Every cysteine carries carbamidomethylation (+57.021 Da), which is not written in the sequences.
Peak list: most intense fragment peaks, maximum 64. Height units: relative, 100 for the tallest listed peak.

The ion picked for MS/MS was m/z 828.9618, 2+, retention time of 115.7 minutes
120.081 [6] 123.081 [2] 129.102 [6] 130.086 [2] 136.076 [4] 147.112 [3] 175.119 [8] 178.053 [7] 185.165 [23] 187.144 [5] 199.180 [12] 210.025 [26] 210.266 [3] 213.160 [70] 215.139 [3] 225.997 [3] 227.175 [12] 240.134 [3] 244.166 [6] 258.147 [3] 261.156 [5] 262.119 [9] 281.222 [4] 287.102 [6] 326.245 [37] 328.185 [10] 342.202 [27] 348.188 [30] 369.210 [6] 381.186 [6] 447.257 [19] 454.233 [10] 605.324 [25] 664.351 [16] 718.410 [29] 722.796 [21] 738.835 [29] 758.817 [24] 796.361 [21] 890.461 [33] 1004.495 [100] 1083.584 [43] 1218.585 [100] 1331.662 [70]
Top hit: VLLLDVNGDISAVSNK
Probability correct: 99%
Mass error: -0.2 ppm
Bond coverage: 11 of 15
Protein's organism: Chlamydomonas reinhardtii
Neutral mass: 1655.909 Da
Labelled peaks: 129.102: y1-H2O; 130.086: y1-NH3; 147.112: y1; 185.165: a2; 199.180: int(LL-CO); 213.160: b2; 227.175: int(LL); 240.134: int(SAV-H2O); 258.147: int(SAV); 261.156: y2; 326.245: b3; 328.185: int(LDV); 342.202: int(LLD); 348.188: y3; 447.257: y4; 605.324: y6; 718.410: y7; 890.461: y9; 1004.495: y10; 1218.585: y12; 1331.662: y13

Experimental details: The sample analysed here came from Chlamydomonas reinhardtii. Conditions of this sample: material: isolated lipid droplets; treatment: nitrogen starvation; genotype: abhd1-1 knockout. Cleaved with trypsin. The measurements were made on Q Exactive HF.